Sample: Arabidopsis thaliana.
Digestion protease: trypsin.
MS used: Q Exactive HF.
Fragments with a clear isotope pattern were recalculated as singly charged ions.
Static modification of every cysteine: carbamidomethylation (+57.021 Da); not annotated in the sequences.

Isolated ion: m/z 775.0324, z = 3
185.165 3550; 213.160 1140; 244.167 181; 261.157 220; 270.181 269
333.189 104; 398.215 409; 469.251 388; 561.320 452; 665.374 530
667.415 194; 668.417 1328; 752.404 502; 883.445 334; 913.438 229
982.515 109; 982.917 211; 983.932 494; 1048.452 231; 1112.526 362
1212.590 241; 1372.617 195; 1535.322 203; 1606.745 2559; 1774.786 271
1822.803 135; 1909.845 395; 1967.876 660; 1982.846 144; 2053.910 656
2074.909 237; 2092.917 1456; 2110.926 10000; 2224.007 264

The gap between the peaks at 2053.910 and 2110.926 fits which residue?
The peaks are 57.016 apart, matching glycine (G) with residue mass 57.021.

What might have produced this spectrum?
VIGSGSSEPHCTEVMSPVAHNK
Confidence in the match: 99%
Not ruled out: n/a

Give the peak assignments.
mz,ion
261.157,y2+
398.215,y3+
469.251,y4+
665.374,y6+
333.189,y6++
752.404,y7+
883.445,y8+
982.515,y9+
1212.590,y11+
1372.617,y12+
1606.745,y14+
1822.803,y16+
1909.845,y17+
983.932,y18++
2053.910,y19+
2110.926,y20+
2224.007,y21+
213.160,b2+
270.181,b3+
2092.917,y20-H2O+
185.165,a2+